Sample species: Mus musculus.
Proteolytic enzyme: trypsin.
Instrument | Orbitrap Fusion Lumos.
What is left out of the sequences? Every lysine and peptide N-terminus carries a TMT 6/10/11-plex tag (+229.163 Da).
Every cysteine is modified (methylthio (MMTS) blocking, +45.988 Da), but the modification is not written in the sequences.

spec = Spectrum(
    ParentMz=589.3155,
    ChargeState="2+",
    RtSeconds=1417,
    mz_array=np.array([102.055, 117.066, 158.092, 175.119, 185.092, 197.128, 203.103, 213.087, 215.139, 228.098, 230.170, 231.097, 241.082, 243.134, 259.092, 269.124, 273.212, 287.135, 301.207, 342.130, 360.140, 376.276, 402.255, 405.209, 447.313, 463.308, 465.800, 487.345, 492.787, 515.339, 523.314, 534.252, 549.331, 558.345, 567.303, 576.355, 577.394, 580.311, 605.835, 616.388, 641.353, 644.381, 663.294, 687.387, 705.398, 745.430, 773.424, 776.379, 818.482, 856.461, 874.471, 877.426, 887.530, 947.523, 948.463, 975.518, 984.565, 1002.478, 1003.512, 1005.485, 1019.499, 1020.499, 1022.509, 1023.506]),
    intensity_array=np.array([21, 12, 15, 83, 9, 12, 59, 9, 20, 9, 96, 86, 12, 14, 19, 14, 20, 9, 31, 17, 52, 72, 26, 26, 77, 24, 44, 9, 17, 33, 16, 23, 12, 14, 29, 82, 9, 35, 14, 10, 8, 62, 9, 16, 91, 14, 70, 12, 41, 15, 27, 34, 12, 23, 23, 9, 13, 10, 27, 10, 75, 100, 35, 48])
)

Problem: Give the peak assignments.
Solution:
y1	175.119
y3	405.209
y4	534.252
y5	663.294
y6	776.379
y7	877.426
b1	301.207
b2	402.255
b3	515.339
b4	644.381
b5	773.424
b6	874.471
b7	1003.512
y1-NH3	158.092
y2-NH3	287.135
b6-H2O	856.461
a1	273.212
a3	487.345
a4	616.388
a5	745.430
a7	975.518
precursor-H2O++	580.311
int EQ(deam)T-H2O	342.130
int EQ(deam)T	360.140
imm(E)	102.055
whole tag	230.170

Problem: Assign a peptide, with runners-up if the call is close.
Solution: ATLEQ(deam)TER [near certain, 99%]

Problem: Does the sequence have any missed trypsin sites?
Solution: The peptide contains none.